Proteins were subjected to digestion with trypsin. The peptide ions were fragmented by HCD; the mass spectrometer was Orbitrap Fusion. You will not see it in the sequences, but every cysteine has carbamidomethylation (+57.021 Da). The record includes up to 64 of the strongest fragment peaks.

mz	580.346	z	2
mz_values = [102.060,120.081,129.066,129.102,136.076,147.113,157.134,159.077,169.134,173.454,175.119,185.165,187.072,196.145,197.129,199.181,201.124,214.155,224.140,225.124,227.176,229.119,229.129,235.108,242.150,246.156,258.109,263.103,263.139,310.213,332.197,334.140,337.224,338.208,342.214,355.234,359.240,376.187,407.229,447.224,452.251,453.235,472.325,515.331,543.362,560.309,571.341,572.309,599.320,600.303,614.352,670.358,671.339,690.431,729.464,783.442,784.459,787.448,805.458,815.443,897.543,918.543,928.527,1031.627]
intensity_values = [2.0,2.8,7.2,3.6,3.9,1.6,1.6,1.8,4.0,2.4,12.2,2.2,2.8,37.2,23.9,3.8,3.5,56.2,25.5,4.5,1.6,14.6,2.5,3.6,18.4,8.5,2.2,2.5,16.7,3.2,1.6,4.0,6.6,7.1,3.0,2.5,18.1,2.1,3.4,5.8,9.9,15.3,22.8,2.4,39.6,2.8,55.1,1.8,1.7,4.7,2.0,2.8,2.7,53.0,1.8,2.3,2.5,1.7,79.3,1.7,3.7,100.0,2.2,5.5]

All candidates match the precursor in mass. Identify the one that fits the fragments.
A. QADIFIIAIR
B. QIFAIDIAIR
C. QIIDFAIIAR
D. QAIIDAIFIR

QIIDFAIIAR, labeled C.

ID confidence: confident, 99%
What each peak is: 120.081 = immonium F, 175.119 = y1, 199.181 = internal-II-CO, 201.124 = internal-ID-CO, 214.155 = a2, 224.140 = b2-H2O, 225.124 = b2-NH3, 227.176 = internal-II, 229.119 = internal-ID, 229.129 = y2-NH3, 235.108 = internal-DF-CO, 242.150 = b2, 246.156 = y2, 263.103 = internal-DF, 332.197 = internal-FAI, 334.140 = internal-DFA, 337.224 = b3-H2O, 338.208 = b3-NH3, 342.214 = y3-NH3, 355.234 = b3, 359.240 = y3, 376.187 = internal-IDF, 447.224 = internal-IDFA, 452.251 = b4-H2O, 453.235 = b4-NH3, 472.325 = y4, 543.362 = y5, 571.341 = precursor-H2O^2, 599.320 = b5-H2O, 600.303 = b5-NH3, 670.358 = b6-H2O, 671.339 = b6-NH3, 690.431 = y6, 783.442 = b7-H2O, 787.448 = y7-H2O, 805.458 = y7, 918.543 = y8, 1031.627 = y9